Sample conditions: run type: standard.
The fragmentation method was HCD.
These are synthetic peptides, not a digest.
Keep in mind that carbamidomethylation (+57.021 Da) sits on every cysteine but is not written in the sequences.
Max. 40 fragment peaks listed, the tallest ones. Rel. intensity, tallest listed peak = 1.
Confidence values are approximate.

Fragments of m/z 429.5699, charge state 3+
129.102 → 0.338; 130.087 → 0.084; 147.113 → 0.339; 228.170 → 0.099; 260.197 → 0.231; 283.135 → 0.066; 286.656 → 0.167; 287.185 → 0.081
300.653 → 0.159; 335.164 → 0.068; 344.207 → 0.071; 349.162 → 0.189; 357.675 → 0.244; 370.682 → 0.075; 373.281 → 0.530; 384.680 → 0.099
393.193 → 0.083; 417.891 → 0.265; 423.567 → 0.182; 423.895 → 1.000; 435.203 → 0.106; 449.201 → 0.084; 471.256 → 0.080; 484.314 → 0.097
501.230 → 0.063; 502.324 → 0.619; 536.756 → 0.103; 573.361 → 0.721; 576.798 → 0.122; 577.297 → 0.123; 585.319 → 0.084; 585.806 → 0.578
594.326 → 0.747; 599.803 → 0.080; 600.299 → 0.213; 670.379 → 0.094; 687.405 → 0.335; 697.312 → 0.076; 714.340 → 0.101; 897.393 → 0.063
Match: VKENENAELLK
Confidence: 99%
Alternative assignments: none in contention
Modified residues: none | Chemical formula: C55H95N15O20 | Bonds covered: 8 of 10 | Precursor neutral mass: 1285.688 Da | Order not fixed by the main ion series: V1-K2, E3-N4
Fragment matches: parent-NH3(3+) = 423.895; y5 = 573.361; y4 = 502.324; y10-NH3(2+) = 585.806; y3 = 373.281; y1 = 147.113; y1-H2O = 129.102; y6 = 687.405; b6(2+) = 357.675; y2 = 260.197; b5 = 600.299; b6-NH3(2+) = 349.162; parent-H2O(3+) = 423.567; b5(2+) = 300.653; b6 = 714.340; b7-NH3(2+) = 384.680; b2 = 228.170; y4-H2O = 484.314; y6-NH3 = 670.379; y1-NH3 = 130.087; b8-NH3(2+) = 449.201; b7(2+) = 393.193; y5(2+) = 287.185; b4 = 471.256; b6-NH3 = 697.312; y6(2+) = 344.207; internal KENE = 501.230; b8-NH3 = 897.393